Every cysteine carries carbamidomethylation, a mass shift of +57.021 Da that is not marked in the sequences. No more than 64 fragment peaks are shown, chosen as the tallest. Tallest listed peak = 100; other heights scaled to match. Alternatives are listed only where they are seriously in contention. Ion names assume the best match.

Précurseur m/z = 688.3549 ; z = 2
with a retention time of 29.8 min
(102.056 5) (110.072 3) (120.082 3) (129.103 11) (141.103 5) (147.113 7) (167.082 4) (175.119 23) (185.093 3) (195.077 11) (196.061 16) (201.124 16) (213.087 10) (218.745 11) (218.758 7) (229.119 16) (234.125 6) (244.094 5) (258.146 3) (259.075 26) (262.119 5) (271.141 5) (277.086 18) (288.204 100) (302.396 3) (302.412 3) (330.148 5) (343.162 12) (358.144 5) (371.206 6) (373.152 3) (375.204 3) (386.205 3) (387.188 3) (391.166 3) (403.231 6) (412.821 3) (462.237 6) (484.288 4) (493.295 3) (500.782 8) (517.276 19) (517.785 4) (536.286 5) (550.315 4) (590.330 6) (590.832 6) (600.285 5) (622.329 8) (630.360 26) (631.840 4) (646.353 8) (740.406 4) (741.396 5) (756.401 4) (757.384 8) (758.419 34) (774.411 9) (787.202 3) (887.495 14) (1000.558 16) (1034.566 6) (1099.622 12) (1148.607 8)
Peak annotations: 175.12: y1+ +R | 288.20: y2+ +I | 403.23: y3+ +D | 517.28: y4+ +N | 630.36: y5+ +I | 758.42: y6+ +Q | 1000.56: y7+ +K(+114.04) | 500.78: y7++ | 1099.62: y8+ +V | 550.32: y8++ | 277.09: b2+ +EM(+15.99) | 386.21: y3-NH3+ | 740.41: y6-H2O+ | 741.40: y6-NH3+ | 213.09: b2-CH4SO+ | 259.08: b2-H2O+ | 358.14: b3-H2O+ | 600.29: b4-H2O+ | 102.06: a1+ | 201.12: internal DI-CO | 229.12: internal DI | 343.16: internal IND | 371.21: internal K(+114.04)Q | 484.29: internal K(+114.04)QI
Potential peptides:
* EM(+15.99)VK(+114.04)QINDIR - firm
Chemical formula: C56H98N18O20S
Calculated monoisotopic mass: 1374.6925 Da
Mass error: +2.0 ppm
Intensity explained: 62%
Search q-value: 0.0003
Protein: Nuclear pore complex protein Nup88 (NUP88, Q99567)
Residues: 727-736
Species: Homo sapiens
Residues whose order the peaks leave open: E1-M2

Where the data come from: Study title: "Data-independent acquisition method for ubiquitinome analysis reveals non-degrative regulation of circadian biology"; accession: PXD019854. Species of origin: Homo sapiens. Recorded for this sample: strain: U2OS; material: cells; treatment: MG132 (proteasome inhibitor); dose: 10 µM; time: 4 h; medium: DMEM with 10% fetal bovine serum; extract: diGly (K-ε-GG) antibody enrichment; fraction: pool P2. Proteins were digested with trypsin. Which instrument and fragmentation? Q Exactive and HCD.